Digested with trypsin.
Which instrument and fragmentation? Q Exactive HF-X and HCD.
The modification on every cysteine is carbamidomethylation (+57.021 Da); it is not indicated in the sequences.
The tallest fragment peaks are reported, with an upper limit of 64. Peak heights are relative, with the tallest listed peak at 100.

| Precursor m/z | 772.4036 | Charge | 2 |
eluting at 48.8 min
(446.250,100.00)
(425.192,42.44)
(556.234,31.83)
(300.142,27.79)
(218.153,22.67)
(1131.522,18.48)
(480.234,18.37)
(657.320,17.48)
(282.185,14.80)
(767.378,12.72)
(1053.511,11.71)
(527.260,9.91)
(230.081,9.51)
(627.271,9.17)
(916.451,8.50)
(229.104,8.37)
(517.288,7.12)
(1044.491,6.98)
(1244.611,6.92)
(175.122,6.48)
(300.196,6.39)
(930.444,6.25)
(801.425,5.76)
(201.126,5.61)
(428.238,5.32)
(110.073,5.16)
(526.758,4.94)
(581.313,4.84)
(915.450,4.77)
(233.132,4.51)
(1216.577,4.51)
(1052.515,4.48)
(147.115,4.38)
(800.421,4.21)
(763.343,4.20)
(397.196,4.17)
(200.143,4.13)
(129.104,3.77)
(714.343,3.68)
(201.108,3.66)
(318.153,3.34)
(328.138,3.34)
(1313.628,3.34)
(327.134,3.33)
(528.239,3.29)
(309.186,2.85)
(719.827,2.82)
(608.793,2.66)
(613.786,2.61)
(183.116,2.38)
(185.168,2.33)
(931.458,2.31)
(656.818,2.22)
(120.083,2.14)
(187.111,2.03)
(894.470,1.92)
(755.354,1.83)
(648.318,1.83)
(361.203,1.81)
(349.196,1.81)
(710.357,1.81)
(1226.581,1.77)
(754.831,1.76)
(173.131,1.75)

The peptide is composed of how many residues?
14 amino acid residues.

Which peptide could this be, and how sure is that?
ISVLSNYGEGTTFR - 0.99

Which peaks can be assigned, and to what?
120.08 is imm F, 173.13 is a2, 175.12 is y1, 183.12 is b2-H2O, 201.13 is b2, 282.19 is b3-H2O, 300.20 is b3, 581.31 is y5, 710.36 is y6, 767.38 is y7, 930.44 is y8, 1044.49 is y9, 1131.52 is y10, 1244.61 is y11
Further peaks fit a co-eluting peptide: DNPYHDYYIWR, 2+, precursor 771.36. Ions: 230.08 is b2, 327.13 is b3, 361.20 is y2, 800.42 is y5, 915.45 is y6, 1052.52 is y7